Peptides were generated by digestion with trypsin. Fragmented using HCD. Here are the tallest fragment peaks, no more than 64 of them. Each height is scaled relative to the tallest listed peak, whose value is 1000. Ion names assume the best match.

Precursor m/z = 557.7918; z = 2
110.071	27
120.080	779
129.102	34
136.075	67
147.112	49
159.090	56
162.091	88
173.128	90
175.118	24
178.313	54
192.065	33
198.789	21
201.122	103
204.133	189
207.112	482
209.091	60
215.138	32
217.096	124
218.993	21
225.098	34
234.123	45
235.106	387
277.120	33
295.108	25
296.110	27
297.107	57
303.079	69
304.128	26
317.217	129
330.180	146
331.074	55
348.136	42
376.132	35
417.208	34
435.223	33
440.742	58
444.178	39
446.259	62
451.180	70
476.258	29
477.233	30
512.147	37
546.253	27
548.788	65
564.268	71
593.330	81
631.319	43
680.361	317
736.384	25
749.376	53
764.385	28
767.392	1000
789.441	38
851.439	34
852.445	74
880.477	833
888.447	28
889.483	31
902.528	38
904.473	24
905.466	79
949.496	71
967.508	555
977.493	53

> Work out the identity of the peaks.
{"imm. F": 120.080, "y1-H2O": 129.102, "y1": 147.112, "internal-SL-CO": 173.128, "internal-SL": 201.122, "y2": 204.133, "a2": 207.112, "b2-H2O": 217.096, "b2": 235.106, "internal-FE": 277.120, "y3": 317.217, "b3-H2O": 330.180, "b4": 435.223, "y8++": 440.742, "y4": 446.259, "internal-SSFE": 451.180, "internal-SFEI": 477.233, "precursor-H2O++": 548.788, "y5": 593.330, "y6": 680.361, "y7-H2O": 749.376, "y7": 767.392, "y8": 880.477, "y9-H2O": 949.496, "y9": 967.508}

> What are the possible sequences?
FSLSSFEIGK
Posterior probability: 0.99

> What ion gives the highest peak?
m/z 767.392 corresponds to y7, i.e. the last 7 residues (SSFEIGK), charge 1+.